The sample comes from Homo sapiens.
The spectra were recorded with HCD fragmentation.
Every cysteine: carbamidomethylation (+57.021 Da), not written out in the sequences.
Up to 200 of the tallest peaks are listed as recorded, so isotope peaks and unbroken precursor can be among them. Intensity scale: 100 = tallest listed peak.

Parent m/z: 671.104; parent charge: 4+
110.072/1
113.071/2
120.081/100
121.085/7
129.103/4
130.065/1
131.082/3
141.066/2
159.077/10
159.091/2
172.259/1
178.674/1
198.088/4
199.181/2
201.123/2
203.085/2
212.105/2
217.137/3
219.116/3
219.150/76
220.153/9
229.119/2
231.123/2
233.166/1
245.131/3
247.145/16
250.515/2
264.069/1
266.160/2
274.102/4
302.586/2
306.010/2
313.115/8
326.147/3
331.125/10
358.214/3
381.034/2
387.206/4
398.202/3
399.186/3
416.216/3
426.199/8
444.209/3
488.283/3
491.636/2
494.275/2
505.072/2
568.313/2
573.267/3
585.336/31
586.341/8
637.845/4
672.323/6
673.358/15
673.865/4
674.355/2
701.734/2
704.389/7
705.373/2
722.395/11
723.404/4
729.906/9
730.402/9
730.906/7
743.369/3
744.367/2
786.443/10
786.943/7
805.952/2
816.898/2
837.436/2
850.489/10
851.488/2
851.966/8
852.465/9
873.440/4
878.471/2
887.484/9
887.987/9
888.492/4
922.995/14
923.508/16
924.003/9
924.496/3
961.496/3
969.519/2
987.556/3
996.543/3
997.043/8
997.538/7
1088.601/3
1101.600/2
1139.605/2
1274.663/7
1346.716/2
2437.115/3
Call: FVGTGDLFAAMLLAWTHKHPNNLK
Probability correct: 99%
Calculated monoisotopic mass: 2680.3948 Da
Matched intensity: 79%
Cleavages seen: 15 of 23
Stretches of unproven order: F1-V2, G3-L7, N21-K24
Peak labels: {"488.283": "y4", "585.336": "y5", "722.395": "y6", "850.489": "y7", "987.556": "y8", "494.275": "y8 2+", "1088.601": "y9", "1274.663": "y10", "637.845": "y10 2+", "673.358": "y11 2+", "729.906": "y12 2+", "786.443": "y13 2+", "851.966": "y14 2+", "568.313": "y14 3+", "887.484": "y15 2+", "922.995": "y16 2+", "996.543": "y17 2+", "247.145": "b2", "129.103": "y1-H2O", "705.373": "y6-NH3", "878.471": "y15-H2O 2+", "1101.600": "y19-H2O 2+", "387.206": "b4-H2O", "961.496": "b10-H2O", "219.150": "a2", "131.082": "int(GT-CO)", "141.066": "int(GT-H2O)", "159.077": "int(GT)", "201.123": "int(DL-CO)", "203.085": "int(AM)", "212.105": "int(PN)", "217.137": "int(ML-CO)", "229.119": "int(DL)", "245.131": "int(ML)", "266.160": "int(HK)", "274.102": "int(TGD)", "326.147": "int(PNN)", "331.125": "int(GTGD)", "358.214": "int(MLL)", "110.072": "immonium H", "120.081": "immonium F", "159.091": "immonium W", "121.085": "immonium F 13C", "220.153": "a2 13C", "586.341": "y5 13C", "673.865": "y11 2+ 13C", "723.404": "y6 13C", "730.402": "y12 2+ 13C", "730.906": "y12 2+ 13C2", "786.943": "y13 2+ 13C", "851.488": "y7 13C", "852.465": "y14 2+ 13C", "887.987": "y15 2+ 13C", "888.492": "y15 2+ 13C2", "997.043": "y17 2+ 13C", "997.538": "y17 2+ 13C2"}